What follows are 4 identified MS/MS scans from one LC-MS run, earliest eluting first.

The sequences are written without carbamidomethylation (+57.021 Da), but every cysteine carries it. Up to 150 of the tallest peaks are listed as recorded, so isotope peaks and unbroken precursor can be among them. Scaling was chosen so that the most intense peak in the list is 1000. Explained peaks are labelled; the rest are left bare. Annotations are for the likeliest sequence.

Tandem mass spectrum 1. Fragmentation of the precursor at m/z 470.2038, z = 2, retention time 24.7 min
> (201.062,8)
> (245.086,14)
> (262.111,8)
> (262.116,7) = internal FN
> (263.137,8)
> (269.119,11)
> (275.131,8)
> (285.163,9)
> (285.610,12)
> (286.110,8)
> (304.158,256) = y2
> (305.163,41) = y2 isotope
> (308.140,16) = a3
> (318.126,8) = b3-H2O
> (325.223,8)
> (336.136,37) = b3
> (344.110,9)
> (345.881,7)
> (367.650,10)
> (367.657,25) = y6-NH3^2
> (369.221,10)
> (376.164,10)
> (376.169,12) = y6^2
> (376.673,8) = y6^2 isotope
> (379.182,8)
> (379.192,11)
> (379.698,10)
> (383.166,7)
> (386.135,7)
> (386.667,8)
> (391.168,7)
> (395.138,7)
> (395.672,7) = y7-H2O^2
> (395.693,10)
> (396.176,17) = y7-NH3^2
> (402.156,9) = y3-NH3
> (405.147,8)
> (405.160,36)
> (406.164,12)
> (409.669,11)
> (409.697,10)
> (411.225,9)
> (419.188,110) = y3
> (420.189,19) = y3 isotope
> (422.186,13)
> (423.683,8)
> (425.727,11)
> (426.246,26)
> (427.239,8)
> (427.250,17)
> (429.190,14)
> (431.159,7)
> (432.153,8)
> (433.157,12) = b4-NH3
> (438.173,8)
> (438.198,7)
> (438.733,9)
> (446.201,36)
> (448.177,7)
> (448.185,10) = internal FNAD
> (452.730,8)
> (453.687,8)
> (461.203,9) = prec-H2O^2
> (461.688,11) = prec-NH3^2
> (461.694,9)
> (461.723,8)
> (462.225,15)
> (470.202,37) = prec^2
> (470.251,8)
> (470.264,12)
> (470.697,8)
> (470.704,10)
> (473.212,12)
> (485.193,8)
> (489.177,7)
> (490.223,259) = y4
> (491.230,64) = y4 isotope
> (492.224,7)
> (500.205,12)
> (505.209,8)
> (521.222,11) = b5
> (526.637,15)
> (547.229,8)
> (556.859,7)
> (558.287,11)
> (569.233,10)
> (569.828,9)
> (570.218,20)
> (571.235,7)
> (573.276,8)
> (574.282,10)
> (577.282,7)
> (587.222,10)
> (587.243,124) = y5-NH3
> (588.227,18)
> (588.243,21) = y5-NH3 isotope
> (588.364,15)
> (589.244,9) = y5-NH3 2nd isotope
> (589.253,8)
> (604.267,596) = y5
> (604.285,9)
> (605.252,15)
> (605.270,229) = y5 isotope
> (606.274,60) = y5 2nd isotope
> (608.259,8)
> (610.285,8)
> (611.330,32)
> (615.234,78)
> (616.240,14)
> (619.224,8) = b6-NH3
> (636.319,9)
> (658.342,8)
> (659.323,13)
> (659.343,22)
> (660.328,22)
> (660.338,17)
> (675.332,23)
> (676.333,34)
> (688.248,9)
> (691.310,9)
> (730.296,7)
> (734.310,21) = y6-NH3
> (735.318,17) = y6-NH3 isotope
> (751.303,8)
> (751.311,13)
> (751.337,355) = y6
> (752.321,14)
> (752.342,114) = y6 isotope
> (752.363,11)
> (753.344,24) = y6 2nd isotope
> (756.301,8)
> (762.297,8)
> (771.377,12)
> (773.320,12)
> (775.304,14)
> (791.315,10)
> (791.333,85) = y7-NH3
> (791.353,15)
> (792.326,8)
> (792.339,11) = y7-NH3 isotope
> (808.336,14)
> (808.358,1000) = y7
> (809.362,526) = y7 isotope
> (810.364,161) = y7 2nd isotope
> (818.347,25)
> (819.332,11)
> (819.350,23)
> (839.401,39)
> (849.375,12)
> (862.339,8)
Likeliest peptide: MGFNADER (99%)

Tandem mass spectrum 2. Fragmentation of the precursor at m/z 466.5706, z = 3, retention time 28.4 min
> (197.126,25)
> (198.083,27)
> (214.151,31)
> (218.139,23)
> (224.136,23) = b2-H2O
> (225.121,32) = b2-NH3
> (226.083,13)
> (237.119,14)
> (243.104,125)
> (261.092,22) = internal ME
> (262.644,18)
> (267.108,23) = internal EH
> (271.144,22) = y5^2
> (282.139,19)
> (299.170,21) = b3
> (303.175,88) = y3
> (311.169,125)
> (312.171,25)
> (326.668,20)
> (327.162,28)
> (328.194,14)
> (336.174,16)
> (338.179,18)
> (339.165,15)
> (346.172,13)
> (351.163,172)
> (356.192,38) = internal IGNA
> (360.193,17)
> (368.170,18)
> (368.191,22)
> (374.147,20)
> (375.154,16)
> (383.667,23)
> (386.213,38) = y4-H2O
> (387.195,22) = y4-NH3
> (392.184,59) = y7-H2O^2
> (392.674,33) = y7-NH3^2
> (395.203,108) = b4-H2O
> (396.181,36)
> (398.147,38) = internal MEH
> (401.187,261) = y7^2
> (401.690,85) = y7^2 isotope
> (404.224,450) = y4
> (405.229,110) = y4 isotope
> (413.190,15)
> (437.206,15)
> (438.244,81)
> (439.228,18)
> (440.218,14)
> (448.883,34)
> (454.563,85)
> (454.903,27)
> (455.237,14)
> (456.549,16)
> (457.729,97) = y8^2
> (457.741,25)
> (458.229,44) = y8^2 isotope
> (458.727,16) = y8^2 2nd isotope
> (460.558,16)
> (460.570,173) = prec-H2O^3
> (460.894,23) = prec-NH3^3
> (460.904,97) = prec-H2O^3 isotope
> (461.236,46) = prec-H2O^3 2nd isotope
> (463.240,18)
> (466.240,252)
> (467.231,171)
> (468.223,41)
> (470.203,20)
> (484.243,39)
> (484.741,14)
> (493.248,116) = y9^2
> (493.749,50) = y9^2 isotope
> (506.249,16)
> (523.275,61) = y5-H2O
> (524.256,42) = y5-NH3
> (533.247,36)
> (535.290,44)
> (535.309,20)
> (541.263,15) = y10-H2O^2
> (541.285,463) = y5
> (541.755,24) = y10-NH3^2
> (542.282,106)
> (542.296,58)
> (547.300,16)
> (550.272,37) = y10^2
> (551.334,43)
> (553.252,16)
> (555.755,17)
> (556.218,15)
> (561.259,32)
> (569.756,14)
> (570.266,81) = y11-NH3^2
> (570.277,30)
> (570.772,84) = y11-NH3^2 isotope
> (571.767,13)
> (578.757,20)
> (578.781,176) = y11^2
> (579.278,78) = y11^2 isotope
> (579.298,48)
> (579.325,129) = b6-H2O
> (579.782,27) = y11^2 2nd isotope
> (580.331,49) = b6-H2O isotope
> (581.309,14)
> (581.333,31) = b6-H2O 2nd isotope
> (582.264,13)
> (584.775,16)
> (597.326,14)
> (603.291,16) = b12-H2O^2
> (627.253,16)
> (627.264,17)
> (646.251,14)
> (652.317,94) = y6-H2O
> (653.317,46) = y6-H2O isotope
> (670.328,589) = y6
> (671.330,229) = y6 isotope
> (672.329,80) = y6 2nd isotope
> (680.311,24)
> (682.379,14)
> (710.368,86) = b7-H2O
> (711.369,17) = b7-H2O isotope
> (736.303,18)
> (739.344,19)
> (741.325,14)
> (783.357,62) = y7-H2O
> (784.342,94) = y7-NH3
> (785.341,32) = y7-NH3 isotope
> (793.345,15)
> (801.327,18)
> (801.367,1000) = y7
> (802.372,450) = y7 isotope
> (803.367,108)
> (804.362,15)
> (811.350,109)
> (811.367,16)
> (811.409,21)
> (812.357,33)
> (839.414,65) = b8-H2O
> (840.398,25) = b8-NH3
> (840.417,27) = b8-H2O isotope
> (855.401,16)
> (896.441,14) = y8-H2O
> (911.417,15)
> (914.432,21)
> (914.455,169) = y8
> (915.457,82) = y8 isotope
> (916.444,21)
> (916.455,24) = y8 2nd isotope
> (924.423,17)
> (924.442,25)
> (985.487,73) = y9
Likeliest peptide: QIGNAIMEHTGAR (99%)

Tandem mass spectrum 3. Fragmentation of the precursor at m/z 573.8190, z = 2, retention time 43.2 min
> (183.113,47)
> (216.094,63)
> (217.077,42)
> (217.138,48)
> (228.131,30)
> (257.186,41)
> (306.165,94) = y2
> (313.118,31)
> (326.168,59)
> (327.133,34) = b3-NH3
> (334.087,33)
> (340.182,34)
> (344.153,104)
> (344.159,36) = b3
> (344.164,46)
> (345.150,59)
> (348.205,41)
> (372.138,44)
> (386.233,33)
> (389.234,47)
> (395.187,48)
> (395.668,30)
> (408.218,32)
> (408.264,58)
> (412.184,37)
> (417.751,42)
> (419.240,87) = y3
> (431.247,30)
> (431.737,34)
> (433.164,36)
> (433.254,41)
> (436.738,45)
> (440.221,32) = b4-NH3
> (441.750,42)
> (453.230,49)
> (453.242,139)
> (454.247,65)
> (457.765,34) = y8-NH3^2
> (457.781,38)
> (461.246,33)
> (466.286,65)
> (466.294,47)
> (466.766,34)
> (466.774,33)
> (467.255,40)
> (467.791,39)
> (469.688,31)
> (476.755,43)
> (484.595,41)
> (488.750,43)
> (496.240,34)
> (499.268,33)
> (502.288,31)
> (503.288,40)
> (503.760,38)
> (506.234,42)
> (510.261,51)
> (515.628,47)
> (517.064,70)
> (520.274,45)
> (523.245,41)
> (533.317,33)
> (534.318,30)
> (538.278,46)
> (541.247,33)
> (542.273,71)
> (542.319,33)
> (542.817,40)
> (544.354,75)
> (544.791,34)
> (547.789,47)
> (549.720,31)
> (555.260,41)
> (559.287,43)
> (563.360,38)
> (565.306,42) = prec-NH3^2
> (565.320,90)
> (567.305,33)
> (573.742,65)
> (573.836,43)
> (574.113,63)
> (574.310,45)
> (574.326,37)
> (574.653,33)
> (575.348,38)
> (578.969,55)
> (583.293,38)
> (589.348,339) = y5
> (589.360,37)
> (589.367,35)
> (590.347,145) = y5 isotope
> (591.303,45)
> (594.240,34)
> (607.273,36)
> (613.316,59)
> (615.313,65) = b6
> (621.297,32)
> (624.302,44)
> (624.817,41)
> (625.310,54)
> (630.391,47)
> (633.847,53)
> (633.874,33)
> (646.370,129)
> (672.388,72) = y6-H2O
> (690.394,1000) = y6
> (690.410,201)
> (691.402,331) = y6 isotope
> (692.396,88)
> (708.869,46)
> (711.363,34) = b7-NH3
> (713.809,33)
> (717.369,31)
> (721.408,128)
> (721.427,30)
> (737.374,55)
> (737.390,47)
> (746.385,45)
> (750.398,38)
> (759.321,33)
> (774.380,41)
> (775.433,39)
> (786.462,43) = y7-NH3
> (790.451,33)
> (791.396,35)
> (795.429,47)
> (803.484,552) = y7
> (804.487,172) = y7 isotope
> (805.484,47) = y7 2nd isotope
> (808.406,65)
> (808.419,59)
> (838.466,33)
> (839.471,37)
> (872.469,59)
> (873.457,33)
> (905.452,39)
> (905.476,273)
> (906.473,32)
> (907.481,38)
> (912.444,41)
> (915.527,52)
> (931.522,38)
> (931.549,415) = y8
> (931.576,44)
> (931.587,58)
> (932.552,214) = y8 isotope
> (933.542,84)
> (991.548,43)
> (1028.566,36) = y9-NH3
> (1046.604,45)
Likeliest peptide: TNQITGILMR (99%)

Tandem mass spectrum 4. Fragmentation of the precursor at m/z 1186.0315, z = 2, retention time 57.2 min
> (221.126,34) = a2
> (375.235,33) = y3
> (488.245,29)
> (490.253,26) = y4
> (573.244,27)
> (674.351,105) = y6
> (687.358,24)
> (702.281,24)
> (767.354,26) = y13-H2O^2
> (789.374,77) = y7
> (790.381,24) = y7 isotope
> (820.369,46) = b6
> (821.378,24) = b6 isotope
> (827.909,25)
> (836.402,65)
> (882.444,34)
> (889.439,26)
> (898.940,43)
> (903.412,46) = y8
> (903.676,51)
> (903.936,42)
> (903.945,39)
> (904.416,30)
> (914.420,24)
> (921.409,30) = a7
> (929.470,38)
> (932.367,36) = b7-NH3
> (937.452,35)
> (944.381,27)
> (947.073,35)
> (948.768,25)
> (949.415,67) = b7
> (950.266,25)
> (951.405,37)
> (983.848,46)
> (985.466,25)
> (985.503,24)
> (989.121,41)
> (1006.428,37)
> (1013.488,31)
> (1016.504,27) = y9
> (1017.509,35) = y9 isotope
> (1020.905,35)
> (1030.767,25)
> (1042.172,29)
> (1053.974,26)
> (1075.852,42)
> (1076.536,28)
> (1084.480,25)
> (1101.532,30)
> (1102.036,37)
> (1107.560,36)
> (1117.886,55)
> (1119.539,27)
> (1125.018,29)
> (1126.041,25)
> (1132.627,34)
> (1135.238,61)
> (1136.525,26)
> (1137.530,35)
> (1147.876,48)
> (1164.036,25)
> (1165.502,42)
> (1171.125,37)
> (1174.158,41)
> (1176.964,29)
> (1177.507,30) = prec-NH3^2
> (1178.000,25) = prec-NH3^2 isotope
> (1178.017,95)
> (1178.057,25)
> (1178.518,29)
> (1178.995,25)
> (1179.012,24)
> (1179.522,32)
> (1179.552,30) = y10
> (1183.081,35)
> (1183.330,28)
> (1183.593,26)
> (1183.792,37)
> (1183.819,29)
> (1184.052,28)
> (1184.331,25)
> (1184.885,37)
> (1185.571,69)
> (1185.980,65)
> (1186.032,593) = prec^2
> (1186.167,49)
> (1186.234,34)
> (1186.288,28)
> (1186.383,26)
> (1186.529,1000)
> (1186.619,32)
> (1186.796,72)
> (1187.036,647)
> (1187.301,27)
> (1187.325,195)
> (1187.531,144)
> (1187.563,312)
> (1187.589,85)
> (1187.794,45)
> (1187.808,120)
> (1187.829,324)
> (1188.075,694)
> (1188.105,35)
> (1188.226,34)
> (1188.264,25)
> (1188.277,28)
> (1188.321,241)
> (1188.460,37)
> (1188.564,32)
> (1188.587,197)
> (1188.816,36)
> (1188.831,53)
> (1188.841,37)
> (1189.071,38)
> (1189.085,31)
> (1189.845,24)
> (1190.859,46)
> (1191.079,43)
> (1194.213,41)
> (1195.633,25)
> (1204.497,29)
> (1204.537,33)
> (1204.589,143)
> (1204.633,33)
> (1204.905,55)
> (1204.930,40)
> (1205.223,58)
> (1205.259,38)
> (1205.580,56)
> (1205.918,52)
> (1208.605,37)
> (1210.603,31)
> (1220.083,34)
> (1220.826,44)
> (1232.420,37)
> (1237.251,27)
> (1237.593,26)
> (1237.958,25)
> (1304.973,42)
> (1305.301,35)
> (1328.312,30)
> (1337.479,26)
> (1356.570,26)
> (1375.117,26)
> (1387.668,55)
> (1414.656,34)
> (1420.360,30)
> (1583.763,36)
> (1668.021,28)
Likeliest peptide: TFFYNFENEYLNDPSDSIR (90%)

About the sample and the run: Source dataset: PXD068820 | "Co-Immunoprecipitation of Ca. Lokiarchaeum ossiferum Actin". The sample originates from Candidatus Lokiarchaeum ossiferum. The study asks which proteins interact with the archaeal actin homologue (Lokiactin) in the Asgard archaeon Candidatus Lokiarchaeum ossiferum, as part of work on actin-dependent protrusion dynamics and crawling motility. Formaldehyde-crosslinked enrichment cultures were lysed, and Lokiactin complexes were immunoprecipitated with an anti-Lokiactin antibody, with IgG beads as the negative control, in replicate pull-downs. Conditions of this sample: material: formaldehyde-crosslinked cell lysate; treatment: anti-Lokiactin antibody pull-down; extract: immunoprecipitation, on-bead digest. The digest was prepared with trypsin. Spectra from timsTOF HT.